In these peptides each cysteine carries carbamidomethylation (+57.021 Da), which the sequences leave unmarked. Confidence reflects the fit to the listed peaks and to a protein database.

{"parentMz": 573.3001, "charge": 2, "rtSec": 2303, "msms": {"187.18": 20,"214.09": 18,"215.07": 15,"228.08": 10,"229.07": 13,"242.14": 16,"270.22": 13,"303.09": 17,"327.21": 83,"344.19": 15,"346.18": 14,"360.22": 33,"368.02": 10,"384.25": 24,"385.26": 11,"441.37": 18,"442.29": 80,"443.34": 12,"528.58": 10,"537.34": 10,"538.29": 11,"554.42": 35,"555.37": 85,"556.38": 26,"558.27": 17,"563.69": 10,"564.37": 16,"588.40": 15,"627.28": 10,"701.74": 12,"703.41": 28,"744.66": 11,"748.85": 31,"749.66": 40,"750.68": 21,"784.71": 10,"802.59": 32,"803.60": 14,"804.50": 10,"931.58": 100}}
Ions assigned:
  588.40 y5
  703.41 y6
  802.59 y7
  931.58 y8
  344.19 b3
  558.27 b5
  187.18 a2
  564.37 precursor-H2O++
  803.60 y7 iso1
First choice: TIEVDGGIWR
Confidence: 70%
Other possibilities: another sequence or form, 30%
Precursor neutral mass: 1144.586 Da

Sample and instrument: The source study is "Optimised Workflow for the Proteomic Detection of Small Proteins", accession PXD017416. Material from Bacillus subtilis subsp. subtilis str. 168 was analysed. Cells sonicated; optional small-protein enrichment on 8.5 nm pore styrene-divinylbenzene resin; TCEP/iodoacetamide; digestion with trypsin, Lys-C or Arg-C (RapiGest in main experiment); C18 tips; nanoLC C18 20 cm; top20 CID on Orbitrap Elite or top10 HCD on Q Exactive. The proteins had been digested by trypsin. Fragmentation was done with CID. The fragment scans are low resolution (about ±0.5 m/z).